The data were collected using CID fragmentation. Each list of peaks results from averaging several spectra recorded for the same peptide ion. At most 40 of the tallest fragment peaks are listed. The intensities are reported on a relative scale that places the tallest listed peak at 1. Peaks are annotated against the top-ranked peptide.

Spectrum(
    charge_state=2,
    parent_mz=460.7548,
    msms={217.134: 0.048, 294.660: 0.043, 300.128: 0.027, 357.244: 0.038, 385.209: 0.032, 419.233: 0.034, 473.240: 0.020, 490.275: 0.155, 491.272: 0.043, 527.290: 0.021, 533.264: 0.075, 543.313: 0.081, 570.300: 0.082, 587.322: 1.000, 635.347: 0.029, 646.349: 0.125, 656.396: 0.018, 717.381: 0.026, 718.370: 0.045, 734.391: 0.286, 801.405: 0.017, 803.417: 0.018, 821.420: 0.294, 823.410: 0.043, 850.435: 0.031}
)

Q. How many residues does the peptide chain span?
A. Number of residues: 8.

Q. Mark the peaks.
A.
- internal-PAM, 300.128
- y3, 419.233
- y4-NH3, 473.240
- y4, 490.275
- y4 isotope, 491.272
- y5-NH3, 570.300
- y5, 587.322
- y6, 734.391
- y7-H2O, 803.417
- y7, 821.420

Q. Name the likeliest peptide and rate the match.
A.
1. VSFPAMLR - 0.99

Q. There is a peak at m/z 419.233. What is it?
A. At m/z 419.233 the ion is y3, which denotes the last 3 residues (MLR), charge 1+.

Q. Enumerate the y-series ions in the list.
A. y3, y4, y5, y6 and y7.

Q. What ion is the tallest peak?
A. The signal at m/z 587.322 corresponds to y5, namely the last 5 residues (PAMLR), charge 1+.